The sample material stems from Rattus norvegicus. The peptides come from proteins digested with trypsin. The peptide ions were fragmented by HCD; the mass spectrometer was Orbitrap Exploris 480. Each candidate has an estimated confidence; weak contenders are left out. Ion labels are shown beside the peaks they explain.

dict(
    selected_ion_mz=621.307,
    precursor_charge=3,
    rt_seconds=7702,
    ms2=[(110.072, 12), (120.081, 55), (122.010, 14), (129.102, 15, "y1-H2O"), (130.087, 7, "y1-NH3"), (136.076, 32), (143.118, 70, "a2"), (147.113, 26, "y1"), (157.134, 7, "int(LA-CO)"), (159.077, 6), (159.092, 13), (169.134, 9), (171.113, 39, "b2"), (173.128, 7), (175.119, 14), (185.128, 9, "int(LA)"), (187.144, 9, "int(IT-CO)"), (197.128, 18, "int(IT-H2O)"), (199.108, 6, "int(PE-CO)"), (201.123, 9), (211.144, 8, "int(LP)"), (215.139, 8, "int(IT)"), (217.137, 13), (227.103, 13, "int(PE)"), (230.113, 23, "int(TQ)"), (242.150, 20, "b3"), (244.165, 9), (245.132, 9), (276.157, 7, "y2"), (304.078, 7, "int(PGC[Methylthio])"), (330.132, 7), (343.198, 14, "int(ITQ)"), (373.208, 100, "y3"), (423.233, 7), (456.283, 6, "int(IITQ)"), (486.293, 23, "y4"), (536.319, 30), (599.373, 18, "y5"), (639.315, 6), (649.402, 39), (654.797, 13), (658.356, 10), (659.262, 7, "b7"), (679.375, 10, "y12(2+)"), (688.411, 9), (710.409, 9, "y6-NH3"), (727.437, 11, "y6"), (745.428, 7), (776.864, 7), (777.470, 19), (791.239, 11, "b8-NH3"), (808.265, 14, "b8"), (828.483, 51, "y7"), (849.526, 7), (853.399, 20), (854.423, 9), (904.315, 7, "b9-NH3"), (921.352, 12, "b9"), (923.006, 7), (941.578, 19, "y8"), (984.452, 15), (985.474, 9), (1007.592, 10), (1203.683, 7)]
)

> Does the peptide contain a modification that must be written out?
Yes. Reportable: methylthio (MMTS) blocking on C4 and methylthio (MMTS) blocking on C8.

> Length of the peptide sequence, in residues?
Peptide length = 17 residues.

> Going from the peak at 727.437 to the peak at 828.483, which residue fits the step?
Observed difference: 101.046. Matching residue: threonine (T). Residue mass: 101.048.

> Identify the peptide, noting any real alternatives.
GLAC[Methylthio]NPGC[Methylthio]IITQILPEK (99%)

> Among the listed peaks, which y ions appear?
y1, y2, y3, y4, y5, y6, y7, y8 and y12.

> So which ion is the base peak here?
m/z 373.208 is assigned as y3, that is, the last 3 residues (PEK), charge 1+.